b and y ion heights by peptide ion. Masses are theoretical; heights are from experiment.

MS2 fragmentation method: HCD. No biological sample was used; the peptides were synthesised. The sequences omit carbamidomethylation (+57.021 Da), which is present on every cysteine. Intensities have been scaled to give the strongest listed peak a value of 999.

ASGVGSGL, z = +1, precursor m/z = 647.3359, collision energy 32
132.102   50 (y1)
159.076   60 (b2)
189.123   390 (y2)
216.098   290 (b3)
276.155   210 (y3)
315.166   999 (b4)
333.177   400 (y4)
372.188   200 (b5)
432.245   150 (y5)
459.220   100 (b6)
489.267   160 (y6)
516.241   60 (b7)
576.299   60 (y7)

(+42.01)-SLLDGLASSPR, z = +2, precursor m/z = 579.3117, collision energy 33
175.119   60 (y1)
243.134   280 (b2)
272.172   120 (y2)
356.218   220 (b3)
359.204   200 (y3)
446.236   350 (y4)
471.245   50 (b4)
517.273   649 (y5)
528.266   230 (b5)
630.357   120 (y6)
641.350   60 (b6)
687.378   659 (y7)
799.420   10 (b8)
802.405   999 (y8)
915.489   210 (y9)

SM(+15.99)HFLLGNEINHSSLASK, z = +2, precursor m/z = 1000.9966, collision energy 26
234.145   150 (y2)
305.182   210 (y3)
372.134   200 (b3)
505.298   180 (y5)
519.202   500 (b4)
592.330   260 (y6)
632.286   559 (b5)
729.389   200 (y7)
745.370   519 (b6)
792.367   120 (b14++)
815.433   170 (y15++)
843.432   240 (y8)
848.909   140 (b15++)
883.963   719 (y16++)
916.435   80 (b8)
927.944   140 (b17++)
956.516   130 (y9)
957.481   60 (y17++)
1045.477   70 (b9)
1085.559   120 (y10)
1158.561   150 (b10)
1199.601   180 (y11)
1256.623   999 (y12)
1369.707   529 (y13)
1409.663   90 (b12)
1482.791   390 (y14)
1496.695   110 (b13)
1629.859   170 (y15)
1767.848   100 (b16)

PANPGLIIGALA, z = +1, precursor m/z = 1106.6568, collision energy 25
283.140   130 (b3)
380.193   20 (b4)
437.214   60 (b5)
444.282   40 (y5)
550.298   529 (b6)
557.366   40 (y6)
663.382   999 (b7)
670.450   10 (y7)
776.466   949 (b8)
824.524   679 (y9)
833.488   230 (b9)
904.525   819 (b10)
938.567   100 (y10)
1017.609   939 (b11)

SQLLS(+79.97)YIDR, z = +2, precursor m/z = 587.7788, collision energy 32
175.119   190 (y1)
216.098   999 (b2)
290.146   100 (y2)
329.182   290 (b3)
403.230   80 (y3)
480.234   30 (y7++)
566.293   130 (y4)
733.292   180 (y5)
846.376   40 (y6)
959.460   100 (y7)

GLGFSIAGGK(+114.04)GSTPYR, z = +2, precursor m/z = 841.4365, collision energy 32
171.113   70 (b2)
175.119   50 (y1)
228.134   130 (b3)
338.182   10 (y2)
375.203   20 (b4)
435.235   160 (y3)
462.235   60 (b5)
490.251   10 (y8++)
518.762   20 (y9++)
536.283   60 (y4)
554.281   70 (y10++)
575.319   10 (b6)
610.823   20 (y11++)
623.315   40 (y5)
654.339   30 (y12++)
680.336   230 (y6)
756.384   20 (y14++)
922.474   80 (y7)
979.496   170 (y8)
1002.537   20 (b10)
1036.517   819 (y9)
1107.554   999 (y10)
1220.638   230 (y11)
1307.670   340 (y12)
1454.739   20 (y13)
1511.760   40 (y14)

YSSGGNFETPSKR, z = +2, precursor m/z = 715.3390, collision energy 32
175.119   290 (y1)
251.103   240 (b2)
390.246   50 (y3)
432.732   50 (y7++)
487.299   999 (y4)
489.754   100 (y8++)
518.265   130 (y9++)
546.775   330 (y10++)
566.221   40 (b6)
588.346   769 (y5)
590.291   769 (y11++)
633.807   629 (y12++)
713.289   30 (b7)
717.389   739 (y6)
864.457   599 (y7)
978.500   260 (y8)
1035.522   340 (y9)
1092.543   509 (y10)
1179.575   729 (y11)
1266.607   280 (y12)

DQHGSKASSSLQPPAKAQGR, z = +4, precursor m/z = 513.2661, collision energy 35
175.119   60 (y1)
244.093   130 (b2)
275.496   20 (y8+++)
280.169   40 (y5++)
327.154   30 (b6++)
360.199   40 (y3)
362.672   70 (b7++)
364.214   180 (y7++)
381.152   100 (b3)
406.188   40 (b8++)
412.741   999 (y8++)
431.236   180 (y4)
438.173   30 (b4)
449.704   10 (b9++)
474.232   20 (b14+++)
476.770   30 (y9++)
493.220   40 (b10++)
525.205   60 (b5)
533.312   40 (y10++)
538.297   30 (y16+++)
549.762   60 (b11++)
557.304   140 (y17+++)
559.331   80 (y5)
576.828   110 (y11++)
602.990   180 (y18+++)
613.792   50 (b12++)
620.344   100 (y12++)
630.368   80 (y6)
653.300   40 (b6)
663.860   120 (y13++)
699.378   60 (y14++)
724.337   20 (b7)
727.421   200 (y7)
824.474   310 (y8)
952.532   20 (y9)

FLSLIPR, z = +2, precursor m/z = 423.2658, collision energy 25
261.160   160 (b2)
272.172   60 (y2)
348.192   30 (b3)
385.256   80 (y3)
498.340   90 (y4)
585.372   999 (y5)
698.456   80 (y6)

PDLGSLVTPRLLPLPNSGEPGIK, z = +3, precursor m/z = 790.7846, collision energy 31
147.113   80 (y1)
213.087   999 (b2)
260.197   40 (y2)
317.218   20 (y3)
326.171   260 (b3)
383.193   100 (b4)
414.271   849 (y4)
449.735   140 (y9++)
470.225   90 (b5)
518.793   30 (b10++)
543.314   20 (y5)
554.803   20 (y11++)
575.335   40 (b11++)
583.309   70 (b6)
600.335   40 (y6)
631.877   50 (b12++)
680.403   60 (b13++)
682.377   40 (b7)
687.367   50 (y7)
736.945   40 (b14++)
783.425   20 (b8)
794.464   130 (y15++)
801.410   50 (y8)
844.988   240 (y16++)
886.009   20 (b17++)
894.523   340 (y17++)
898.463   330 (y9)
951.065   190 (y18++)
979.041   10 (b19++)
994.581   170 (y19++)
1011.547   20 (y10)
1023.091   460 (y20++)
1079.633   280 (y21++)
1108.600   140 (y11)
1137.147   200 (y22++)
1221.684   10 (y12)
1262.747   60 (b12)
1472.884   40 (b14)
1587.922   20 (y15)

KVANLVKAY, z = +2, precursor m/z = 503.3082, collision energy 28
182.081   480 (y1)
228.171   288 (b2)
253.118   730 (y2)
299.208   115 (b3)
377.253   19 (b7++)
381.213   673 (y3)
412.771   999 (b8++)
480.282   307 (y4)
526.335   327 (b5)
593.366   96 (y5)
625.403   826 (b6)
707.409   134 (y6)
753.498   442 (b7)
778.446   768 (y7)
824.535   115 (b8)
877.514   327 (y8)

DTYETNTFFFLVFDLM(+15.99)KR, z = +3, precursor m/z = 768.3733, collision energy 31
175.119   121 (y1)
217.082   545 (b2)
380.145   91 (b3)
450.249   61 (y3)
462.752   91 (y7++)
563.333   242 (y4)
678.360   303 (y5)
739.897   121 (y11++)
825.429   999 (y6)
897.966   363 (y14++)
924.497   848 (y7)
962.487   151 (y15++)
1037.581   575 (y8)
1184.650   545 (y9)
1331.718   333 (y10)